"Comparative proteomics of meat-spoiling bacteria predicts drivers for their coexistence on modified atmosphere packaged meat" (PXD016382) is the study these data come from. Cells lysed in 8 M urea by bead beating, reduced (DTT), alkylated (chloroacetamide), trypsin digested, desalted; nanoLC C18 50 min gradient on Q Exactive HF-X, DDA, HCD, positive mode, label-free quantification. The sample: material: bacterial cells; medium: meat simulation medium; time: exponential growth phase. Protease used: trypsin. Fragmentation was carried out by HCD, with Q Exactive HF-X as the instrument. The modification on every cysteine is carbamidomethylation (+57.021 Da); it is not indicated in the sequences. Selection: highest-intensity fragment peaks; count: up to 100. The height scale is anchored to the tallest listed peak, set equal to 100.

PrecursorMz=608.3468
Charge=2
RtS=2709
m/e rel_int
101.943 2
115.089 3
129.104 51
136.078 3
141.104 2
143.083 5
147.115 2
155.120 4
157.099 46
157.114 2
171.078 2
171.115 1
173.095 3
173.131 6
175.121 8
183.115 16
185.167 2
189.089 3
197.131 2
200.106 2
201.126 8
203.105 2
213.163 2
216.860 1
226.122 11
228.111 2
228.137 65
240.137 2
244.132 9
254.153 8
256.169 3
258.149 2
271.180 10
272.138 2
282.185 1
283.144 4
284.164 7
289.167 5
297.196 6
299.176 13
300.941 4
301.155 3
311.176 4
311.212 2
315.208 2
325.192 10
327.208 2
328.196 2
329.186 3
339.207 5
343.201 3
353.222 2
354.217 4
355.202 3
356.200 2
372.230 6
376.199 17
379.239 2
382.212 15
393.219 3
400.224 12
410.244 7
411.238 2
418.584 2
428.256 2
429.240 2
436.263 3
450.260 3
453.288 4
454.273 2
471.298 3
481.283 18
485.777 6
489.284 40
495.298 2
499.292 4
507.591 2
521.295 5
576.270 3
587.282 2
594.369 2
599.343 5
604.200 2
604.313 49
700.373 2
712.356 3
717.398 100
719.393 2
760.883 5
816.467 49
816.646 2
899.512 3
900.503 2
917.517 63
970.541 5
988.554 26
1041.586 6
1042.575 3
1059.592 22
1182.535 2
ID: GVAATVIDISNR
Probability correct: 0.99
Modified residues: none; Cleavages seen: 10 of 11; Organism: Carnobacterium maltaromaticum
Assigned peaks: 115.089: int AA-CO, 129.104: a2, 143.083: int AA, 157.099: b2, 171.115: int VA, 173.095: int AT, 173.131: int TV-CO, 175.121: y1, 183.115: int TV-H2O, 185.167: int VI-CO, 201.126: int TV, 213.163: int VI, 226.122: int AAT-H2O, 228.137: b3, 244.132: int AAT, 271.180: a4, 272.138: y2-NH3, 289.167: y2, 299.176: b4, 343.201: int VAAT, 372.230: a5, 376.199: y3, 382.212: b5-H2O, 400.224: b5, 429.240: int TVID, 450.260: y8-H2O++, 471.298: a6, 481.283: b6-H2O, 485.777: y9-H2O++, 489.284: y4, 499.292: b6, 521.295: y10-H2O++, 587.282: y5-NH3, 594.369: b7-H2O, 599.343: p-H2O++, 604.313: y5, 700.373: y6-NH3, 717.398: y6, 816.467: y7, 899.512: y8-H2O, 917.517: y8, 970.541: y9-H2O, 988.554: y9, 1041.586: y10-H2O, 1042.575: y10-NH3, 1059.592: y10